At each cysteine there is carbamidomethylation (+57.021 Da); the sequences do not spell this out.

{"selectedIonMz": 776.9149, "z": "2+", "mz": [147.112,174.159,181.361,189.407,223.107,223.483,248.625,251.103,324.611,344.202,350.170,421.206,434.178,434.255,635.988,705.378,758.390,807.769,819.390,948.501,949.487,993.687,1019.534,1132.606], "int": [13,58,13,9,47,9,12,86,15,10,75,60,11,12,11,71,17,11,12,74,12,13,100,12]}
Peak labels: 147.11 -> y1, 223.11 -> a2, 251.10 -> b2, 350.17 -> b3, 421.21 -> b4, 434.26 -> y4, 948.50 -> y10, 1019.53 -> y11, 1132.61 -> y12
Top candidate: SYVAIAGEGSAITSVK
Confidence: 90%
Alternative assignments: nothing close
Bonds covered: 7 of 15; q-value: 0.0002; Order not shown by the fragments: S1-Y2, G7-I12, T13-V15

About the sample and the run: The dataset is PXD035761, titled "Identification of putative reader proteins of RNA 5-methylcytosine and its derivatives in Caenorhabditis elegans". Organism of origin: Caenorhabditis elegans. Recorded for this sample: material: whole worm lysate, RNA bait pulldown; time: gravid adult; medium: NGM plates with E. coli HB101. The digestion used trypsin. The measurements were made on Q Exactive. Fragments with a clear isotope pattern were recalculated as singly charged ions.